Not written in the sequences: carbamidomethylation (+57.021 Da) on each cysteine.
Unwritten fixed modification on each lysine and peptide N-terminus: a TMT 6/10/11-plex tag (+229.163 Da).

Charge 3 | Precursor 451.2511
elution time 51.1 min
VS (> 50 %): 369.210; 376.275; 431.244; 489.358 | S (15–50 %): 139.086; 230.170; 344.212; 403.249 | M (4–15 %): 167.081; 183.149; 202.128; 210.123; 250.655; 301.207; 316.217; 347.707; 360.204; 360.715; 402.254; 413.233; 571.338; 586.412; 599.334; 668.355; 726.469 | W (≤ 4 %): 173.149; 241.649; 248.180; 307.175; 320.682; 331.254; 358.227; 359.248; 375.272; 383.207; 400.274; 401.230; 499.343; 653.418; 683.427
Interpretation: NSPAS[Phospho]PLK - high
Modified residues: phosphorylation on S5 | Calculated mass: 1350.7314 Da | Precursor mass error: +0.0 ppm | Intensity explained: 68% | Source protein: A-kinase anchor protein 10, mitochondrial (AKAP10, O43572) | Residues: 277-284 | Species: Homo sapiens | Precursor neutral mass: 1350.731 Da
Ion assignments:
230.170 → intact tag
316.217 → a1
344.212 → b1
359.248 → y1-NH3
376.275 → y1
403.249 → a2
413.233 → b2-H2O
431.244 → b2
489.358 → y2
571.338 → a4
586.412 → y3
599.334 → b4
668.355 → b5-H3PO4
726.469 → y5-H3PO4

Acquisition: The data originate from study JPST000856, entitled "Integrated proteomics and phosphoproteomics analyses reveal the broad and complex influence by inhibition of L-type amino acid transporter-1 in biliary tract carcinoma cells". The sample was prepared from Homo sapiens. Sample details: strain: HuCCT1; material: biliary tract cancer cells; extract: IMAC phosphopeptide enrichment. The peptides come from proteins digested with trypsin. The instrument used was Q Exactive.